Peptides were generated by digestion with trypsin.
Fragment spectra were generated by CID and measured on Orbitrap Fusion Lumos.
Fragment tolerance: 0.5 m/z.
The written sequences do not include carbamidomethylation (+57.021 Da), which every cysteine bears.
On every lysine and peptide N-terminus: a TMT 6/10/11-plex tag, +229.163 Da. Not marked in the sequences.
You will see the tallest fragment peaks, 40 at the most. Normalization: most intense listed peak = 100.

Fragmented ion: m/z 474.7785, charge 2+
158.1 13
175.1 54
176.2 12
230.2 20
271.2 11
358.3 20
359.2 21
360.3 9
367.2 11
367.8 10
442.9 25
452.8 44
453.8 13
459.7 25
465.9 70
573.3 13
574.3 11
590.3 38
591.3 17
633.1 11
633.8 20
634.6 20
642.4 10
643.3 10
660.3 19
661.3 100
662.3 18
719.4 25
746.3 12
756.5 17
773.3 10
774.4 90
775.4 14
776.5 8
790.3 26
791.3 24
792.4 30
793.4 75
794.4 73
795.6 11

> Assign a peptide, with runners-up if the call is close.
GTAMALR, 90% / GATMALR, 5%
The order of two neighbouring residues is in doubt.

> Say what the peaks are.
175.1 (y1); 359.2 (y3); 662.3 (y6); 590.3 (b4); 661.3 (b5); 774.4 (b6); 643.3 (b5-18); 756.5 (b6-18); 465.9 (parent-18^2); 591.3 (b4 M+1); 775.4 (b6 M+1)

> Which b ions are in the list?
b4, b5 and b6.

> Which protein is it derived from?
Small ribosomal subunit protein uS7c (rps7, B1X4W8), residues 97 to 103 (not unique: other genes encoding it, 1).

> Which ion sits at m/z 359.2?
m/z 359.2 is assigned as y3, that is, the last 3 residues (ALR), charge 1+.